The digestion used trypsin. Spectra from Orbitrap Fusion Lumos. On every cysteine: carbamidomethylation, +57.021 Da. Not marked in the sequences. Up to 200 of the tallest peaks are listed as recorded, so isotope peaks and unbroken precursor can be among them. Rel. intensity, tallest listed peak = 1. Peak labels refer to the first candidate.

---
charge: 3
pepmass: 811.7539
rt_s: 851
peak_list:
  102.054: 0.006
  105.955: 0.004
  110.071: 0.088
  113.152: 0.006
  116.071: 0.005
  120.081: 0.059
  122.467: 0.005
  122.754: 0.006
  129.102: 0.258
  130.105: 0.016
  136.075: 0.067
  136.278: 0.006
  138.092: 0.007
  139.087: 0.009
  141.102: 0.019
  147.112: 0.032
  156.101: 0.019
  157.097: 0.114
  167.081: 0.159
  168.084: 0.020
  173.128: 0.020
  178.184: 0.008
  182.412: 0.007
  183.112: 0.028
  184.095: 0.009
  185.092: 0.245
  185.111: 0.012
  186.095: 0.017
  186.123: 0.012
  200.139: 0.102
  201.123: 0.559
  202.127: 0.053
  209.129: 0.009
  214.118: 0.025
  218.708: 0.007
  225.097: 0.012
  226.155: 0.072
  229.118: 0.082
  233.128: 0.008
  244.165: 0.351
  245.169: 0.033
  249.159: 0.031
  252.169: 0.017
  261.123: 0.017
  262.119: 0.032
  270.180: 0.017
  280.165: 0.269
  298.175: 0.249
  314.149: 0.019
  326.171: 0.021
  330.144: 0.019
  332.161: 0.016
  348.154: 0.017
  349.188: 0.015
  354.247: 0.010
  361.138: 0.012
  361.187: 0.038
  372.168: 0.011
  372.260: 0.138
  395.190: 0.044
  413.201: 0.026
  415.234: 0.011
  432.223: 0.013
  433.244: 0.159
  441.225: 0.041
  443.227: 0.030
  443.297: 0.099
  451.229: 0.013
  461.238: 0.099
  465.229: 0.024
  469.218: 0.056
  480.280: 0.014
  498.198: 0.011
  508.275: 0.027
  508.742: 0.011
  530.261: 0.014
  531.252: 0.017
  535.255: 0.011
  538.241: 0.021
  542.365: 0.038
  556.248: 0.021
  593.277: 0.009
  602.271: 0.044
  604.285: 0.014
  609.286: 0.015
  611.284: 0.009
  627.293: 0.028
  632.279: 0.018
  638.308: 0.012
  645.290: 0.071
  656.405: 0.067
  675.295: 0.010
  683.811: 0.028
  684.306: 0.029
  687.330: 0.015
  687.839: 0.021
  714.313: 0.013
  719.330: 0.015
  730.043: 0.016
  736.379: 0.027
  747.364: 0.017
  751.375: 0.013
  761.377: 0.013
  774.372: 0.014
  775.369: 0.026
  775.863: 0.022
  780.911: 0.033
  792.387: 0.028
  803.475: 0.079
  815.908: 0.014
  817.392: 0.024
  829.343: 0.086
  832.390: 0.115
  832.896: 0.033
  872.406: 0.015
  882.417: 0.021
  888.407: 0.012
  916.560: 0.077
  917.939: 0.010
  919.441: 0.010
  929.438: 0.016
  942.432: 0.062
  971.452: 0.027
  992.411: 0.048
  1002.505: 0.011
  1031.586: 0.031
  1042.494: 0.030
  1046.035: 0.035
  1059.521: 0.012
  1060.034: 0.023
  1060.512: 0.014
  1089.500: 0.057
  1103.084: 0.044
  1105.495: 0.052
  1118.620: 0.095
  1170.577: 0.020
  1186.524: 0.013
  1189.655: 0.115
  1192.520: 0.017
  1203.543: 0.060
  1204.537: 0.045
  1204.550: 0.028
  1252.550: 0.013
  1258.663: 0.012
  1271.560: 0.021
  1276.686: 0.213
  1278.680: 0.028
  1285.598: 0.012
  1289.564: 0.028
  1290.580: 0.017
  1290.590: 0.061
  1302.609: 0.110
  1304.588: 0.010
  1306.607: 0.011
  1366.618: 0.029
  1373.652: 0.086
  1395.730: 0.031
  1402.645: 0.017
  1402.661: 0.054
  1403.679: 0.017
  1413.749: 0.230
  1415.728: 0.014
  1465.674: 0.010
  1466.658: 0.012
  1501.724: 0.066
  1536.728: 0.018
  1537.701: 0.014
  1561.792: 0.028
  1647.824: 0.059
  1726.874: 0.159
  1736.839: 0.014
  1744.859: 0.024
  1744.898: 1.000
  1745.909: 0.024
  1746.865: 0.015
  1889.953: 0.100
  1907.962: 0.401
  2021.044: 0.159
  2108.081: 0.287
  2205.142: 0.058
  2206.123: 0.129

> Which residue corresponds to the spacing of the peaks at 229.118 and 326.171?
Subtraction gives 97.053, which matches the residue mass of proline (P) (97.053).

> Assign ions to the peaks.
147.11,y1
244.17,y2
372.26,y3
443.30,y4
542.37,y5
656.41,y6
803.48,y7
916.56,y8
1031.59,y9
1118.62,y10
1189.66,y11
1276.69,y12
1413.75,y13
780.91,y14^2+
1744.90,y16
1907.96,y17
2021.04,y18
2108.08,y19
2205.14,y20
229.12,b2
326.17,b3
413.20,b4
1402.66,b13
129.10,y1-H2O
226.16,y2-H2O
354.25,y3-H2O
1395.73,y13-H2O
815.91,y15-NH3^2+
1726.87,y16-H2O
1889.95,y17-H2O
1046.04,y19-NH3^2+
395.19,b4-H2O
508.28,b5-H2O
201.12,a2
298.18,a3
157.10,internal PS-CO
167.08,internal PS-H2O
185.09,internal PS
186.12,internal NV-CO
200.14,internal AK
214.12,internal NV
225.10,internal HS
233.13,internal YP-CO
261.12,internal YP
262.12,internal FN
314.15,internal PSF-H2O
330.14,internal YPS-H2O
332.16,internal PSF
348.15,internal YPS
361.19,internal FNV
372.17,internal SFH
432.22,internal FNVA
461.24,internal PSLY
469.22,internal PSFH
556.25,internal PSFHS
110.07,imm H
120.08,imm F
136.08,imm Y
130.11,y1-H2O iso1
168.08,internal PS-H2O iso1
186.10,internal PS iso1
202.13,a2 iso1
245.17,y2 iso1
1745.91,y16 iso1

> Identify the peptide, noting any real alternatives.
- DLPSLYPSFHSASDIFNVAKPK, near certain

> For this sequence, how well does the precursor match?
The mass error is +0.9 ppm, as the calculated m/z is 811.7531.